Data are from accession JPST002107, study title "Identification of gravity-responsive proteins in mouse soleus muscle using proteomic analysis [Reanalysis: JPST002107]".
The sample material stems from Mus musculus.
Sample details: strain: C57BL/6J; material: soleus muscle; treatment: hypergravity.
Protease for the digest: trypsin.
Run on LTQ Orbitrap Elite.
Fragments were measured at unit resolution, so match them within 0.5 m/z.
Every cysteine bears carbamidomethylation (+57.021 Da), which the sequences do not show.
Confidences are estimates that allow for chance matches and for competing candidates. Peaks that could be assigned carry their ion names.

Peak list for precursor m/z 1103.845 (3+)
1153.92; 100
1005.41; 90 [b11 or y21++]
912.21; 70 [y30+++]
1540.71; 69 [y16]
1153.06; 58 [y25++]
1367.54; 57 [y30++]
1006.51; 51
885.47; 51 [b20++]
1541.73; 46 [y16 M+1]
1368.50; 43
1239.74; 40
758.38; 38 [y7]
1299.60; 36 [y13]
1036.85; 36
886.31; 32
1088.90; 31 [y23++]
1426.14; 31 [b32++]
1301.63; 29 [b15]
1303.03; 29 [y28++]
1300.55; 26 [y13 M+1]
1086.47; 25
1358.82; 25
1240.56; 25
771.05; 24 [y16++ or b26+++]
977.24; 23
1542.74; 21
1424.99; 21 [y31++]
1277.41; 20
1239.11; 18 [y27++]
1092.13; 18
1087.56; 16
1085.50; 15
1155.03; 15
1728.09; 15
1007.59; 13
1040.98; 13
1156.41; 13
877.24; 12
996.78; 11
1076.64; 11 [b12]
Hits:
- GFSGLDGAKGDAGPAGPKGEPGSP(+15.99)GENGAP(+15.99)GQMGPR, doubtful
Observed mass: 3308.513 Da